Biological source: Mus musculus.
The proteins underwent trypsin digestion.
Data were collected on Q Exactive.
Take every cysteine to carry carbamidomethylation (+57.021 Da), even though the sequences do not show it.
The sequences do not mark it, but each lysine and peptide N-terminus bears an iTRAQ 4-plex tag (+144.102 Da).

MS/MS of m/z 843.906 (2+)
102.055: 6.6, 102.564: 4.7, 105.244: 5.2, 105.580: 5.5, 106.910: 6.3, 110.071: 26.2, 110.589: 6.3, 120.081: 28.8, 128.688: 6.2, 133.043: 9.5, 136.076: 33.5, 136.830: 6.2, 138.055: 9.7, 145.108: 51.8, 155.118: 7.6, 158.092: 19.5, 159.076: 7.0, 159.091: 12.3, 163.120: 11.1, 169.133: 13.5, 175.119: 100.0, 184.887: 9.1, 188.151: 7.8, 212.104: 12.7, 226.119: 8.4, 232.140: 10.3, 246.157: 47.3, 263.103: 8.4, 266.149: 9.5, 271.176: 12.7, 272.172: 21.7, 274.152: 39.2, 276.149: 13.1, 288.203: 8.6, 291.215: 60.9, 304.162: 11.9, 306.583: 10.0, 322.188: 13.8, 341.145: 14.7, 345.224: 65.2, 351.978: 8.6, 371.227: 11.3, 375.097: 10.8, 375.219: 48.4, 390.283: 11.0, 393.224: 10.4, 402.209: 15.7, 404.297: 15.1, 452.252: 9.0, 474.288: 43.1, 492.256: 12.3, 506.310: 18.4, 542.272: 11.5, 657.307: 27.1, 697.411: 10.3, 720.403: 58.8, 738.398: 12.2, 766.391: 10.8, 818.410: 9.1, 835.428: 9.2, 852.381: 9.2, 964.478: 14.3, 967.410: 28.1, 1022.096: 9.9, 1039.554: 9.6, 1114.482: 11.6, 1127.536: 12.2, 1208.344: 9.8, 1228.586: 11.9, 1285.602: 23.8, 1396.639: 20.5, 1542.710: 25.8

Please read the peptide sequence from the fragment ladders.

The precursor at m/z 843.906 with charge 2+ has a neutral mass of 1685.797 Da.

y ions in order from the C-terminus, measured from water plus a proton (19.018):
y1 175.119: +156.101 = R
y2 288.203: +113.084 = L/I
y3 345.224: +57.021 = G
y? 720.403: +375.179 = a gap of unknown composition
y? 835.428: +115.025 = D
y? 964.478: +129.050 = E
y? 1127.536: +163.058 = Y
y? 1228.586: +101.050 = T
y? 1285.602: +57.016 = G
From the final y ion to the whole peptide (MH+): 401.20 = perhaps A + W, or C(+57.02) + P, or E + Q, after taking off the terminal +144.10 (order unknown)

For the b series, read from the N-terminus and start from a proton (1.007):
b1 274.152: +273.145 = E with the terminal +144.10
b2 402.209: +128.057 = Q
b? 852.381: +450.172 = a gap of unknown composition
b? 967.410: +115.029 = D
b? 1114.482: +147.072 = F

The complement of y 345.224 lies 228.11 from b 1114.482: perhaps D + L/I, or E + V, or M + P (order unknown)

Combined: EQGTYEDF[228.11]GLR. These steps give only the mass of each gap. L stands for leucine or isoleucine, which have the same mass.

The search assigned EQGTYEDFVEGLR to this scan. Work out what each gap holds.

VE weighs 228.111, for the gap of 228.11.
The whole peptide comes to 1685.802 Da, against 1685.797 measured.

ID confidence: 99%
Peak assignments:
175.12 → y1
288.20 → y2
345.22 → y3
720.40 → y6
835.43 → y7
964.48 → y8
1127.54 → y9
1228.59 → y10
1285.60 → y11
274.15 → b1
402.21 → b2
852.38 → b6
967.41 → b7
1114.48 → b8
158.09 → y1-NH3
271.18 → y2-NH3
818.41 → y7-NH3
1396.64 → y12-NH3
542.27 → b4-H2O
246.16 → a1
159.08 → internal GT
263.10 → internal DF
102.06 → E immonium
120.08 → F immonium
136.08 → Y immonium
145.11 → intact tag